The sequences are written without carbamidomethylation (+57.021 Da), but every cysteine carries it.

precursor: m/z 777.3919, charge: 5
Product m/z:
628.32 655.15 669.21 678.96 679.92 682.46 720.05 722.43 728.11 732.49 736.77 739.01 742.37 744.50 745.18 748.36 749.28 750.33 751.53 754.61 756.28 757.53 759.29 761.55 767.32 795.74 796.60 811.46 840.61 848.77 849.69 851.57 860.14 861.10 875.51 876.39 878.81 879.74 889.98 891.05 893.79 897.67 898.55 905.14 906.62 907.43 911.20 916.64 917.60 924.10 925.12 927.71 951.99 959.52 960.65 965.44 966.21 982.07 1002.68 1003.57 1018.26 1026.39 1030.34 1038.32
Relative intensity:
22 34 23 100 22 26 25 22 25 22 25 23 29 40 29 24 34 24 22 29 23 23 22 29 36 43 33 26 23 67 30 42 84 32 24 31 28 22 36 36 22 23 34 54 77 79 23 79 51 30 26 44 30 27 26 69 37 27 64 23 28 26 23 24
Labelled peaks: 951.99 [y17++] | 1002.68 [y18++ +T] | 1038.32 [y19++ +A] | 720.05 [b12++] | 905.14 [b15++ or y8]
Assignment: IQLLEEELDRAQEQLATALQNLEEAEKAADESER, 90%
Mods: none | Formula: C162H268N46O64 | Monoisotopic mass: 3881.9130 Da | Precursor error: +2.6 ppm | Share of listed intensity explained: 9% | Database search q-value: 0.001 | Residues whose order the peaks leave open: I1-Q12, E13-L15, A18-R34

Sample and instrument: The sample originates from Mus musculus. The sample: material: pulmonary artery smooth muscle cells; treatment: hypoxia. Cleaved with trypsin. The mass spectrometer was Orbitrap Fusion ETD. The fragment scans are low resolution (about ±0.5 m/z).